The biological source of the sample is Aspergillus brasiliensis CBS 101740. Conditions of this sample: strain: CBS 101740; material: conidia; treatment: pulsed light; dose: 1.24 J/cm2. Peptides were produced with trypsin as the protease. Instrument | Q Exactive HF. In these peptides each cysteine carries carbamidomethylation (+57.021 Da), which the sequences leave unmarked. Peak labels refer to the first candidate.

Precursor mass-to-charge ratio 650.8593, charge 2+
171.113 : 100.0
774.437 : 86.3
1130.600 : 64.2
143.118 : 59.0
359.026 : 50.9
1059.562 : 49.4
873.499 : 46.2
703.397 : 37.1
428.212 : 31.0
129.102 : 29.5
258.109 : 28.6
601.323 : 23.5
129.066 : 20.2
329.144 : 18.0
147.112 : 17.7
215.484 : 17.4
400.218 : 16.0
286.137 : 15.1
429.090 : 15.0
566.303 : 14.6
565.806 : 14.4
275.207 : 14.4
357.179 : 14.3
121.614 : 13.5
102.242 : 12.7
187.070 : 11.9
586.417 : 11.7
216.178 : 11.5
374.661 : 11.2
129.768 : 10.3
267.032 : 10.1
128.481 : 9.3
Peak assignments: 171.113 (b2), 774.437 (y7), 1130.600 (y11), 143.118 (a2), 1059.562 (y10), 873.499 (y8), 703.397 (y6), 428.212 (b5), 129.102 (y1-H2O), 258.109 (internal AGE), 601.323 (y12^2), 129.066 (internal AG), 329.144 (internal AAGE), 147.112 (y1), 400.218 (a5), 286.137 (internal GEV), 566.303 (y11^2 13C), 565.806 (y11^2), 275.207 (y2), 187.070 (internal GE)
ID: VAAGEVAGEEIKK, probability 0.99
Modified residues: none | Elemental formula: C56H97N15O20 | Theoretical neutral mass: 1299.7034 Da | Matched intensity: 79% | Bond coverage: 8 of 12 | Source protein: Cytochrome b-c1 complex subunit 2, mitochondrial (ASPBRDRAFT_56991, A0A1L9UC73) | Species: Aspergillus brasiliensis | Observed mass: 1299.704 Da | Order not fixed by the main ion series: G4-E5, G8-I11